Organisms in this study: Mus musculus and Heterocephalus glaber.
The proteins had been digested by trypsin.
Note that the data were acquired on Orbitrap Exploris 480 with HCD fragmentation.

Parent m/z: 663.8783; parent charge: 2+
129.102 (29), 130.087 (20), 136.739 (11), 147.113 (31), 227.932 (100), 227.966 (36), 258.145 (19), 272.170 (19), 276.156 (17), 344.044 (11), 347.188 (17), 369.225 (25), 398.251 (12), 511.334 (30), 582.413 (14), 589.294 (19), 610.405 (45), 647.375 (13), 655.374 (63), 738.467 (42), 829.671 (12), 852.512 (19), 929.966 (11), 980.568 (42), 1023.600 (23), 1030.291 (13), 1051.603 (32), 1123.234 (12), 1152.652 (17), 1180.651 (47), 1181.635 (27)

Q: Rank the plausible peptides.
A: RLQLVQGGQAEK (0.99)

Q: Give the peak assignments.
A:
* 147.11 = y1
* 276.16 = y2
* 347.19 = y3
* 589.29 = y6
* 398.25 = b3
* 511.33 = b4
* 610.41 = b5
* 738.47 = b6
* 852.51 = b8
* 980.57 = b9
* 1051.60 = b10
* 1180.65 = b11
* 129.10 = y1-H2O
* 130.09 = y1-NH3
* 258.15 = y2-H2O
* 1152.65 = y11-H2O
* 582.41 = a5
* 655.37 = prec-NH3^2

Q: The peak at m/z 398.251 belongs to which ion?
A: The ion b3 gives the peak at m/z 398.251; it corresponds to the first 3 residues (RLQ), charge 1+.

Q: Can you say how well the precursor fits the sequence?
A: The calculated m/z comes out at 663.8781, for an error of +0.4 ppm.

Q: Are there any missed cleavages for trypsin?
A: 1 (after R1).